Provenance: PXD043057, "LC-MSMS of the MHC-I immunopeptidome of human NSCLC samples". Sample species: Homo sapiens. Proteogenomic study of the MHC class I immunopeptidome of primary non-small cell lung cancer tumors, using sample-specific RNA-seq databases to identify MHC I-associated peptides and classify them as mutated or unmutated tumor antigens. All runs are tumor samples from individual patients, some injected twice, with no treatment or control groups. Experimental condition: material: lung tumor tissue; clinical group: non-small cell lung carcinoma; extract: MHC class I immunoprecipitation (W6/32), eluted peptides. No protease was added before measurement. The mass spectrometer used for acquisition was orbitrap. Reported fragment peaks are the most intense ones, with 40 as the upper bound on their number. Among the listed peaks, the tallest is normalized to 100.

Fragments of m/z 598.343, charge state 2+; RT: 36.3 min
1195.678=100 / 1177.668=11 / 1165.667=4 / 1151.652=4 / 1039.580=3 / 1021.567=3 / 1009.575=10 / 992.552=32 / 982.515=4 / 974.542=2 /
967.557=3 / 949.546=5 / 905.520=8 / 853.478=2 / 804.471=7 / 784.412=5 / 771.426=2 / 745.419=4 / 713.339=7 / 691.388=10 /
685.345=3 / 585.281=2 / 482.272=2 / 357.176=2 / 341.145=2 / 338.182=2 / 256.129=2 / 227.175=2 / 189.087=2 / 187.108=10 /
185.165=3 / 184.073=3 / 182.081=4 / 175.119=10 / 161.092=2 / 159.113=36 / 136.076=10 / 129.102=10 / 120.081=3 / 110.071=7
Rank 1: SVSTITRIYR
Estimated confidence: good
Runners-up: nothing close
Formula: C52H90N16O16
Calculated mass: 1194.6721 Da
Matched intensity: 73%
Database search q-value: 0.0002
Protein match: Huntingtin (HTT, P42858)
Protein's organism: Homo sapiens
Precursor neutral mass: 1194.671 Da
Fragment annotation:
136.076  Y immonium
159.113  a2
161.092  internal-ST-CO
175.119  y1
187.108  b2
189.087  internal-ST
256.129  b3-H2O
338.182  y2
357.176  b4-H2O
691.388  y5-NH3
745.419  b7
804.471  y6-NH3
905.520  y7-NH3
992.552  y8-NH3
1009.575  y8
1021.567  b9
1195.678  p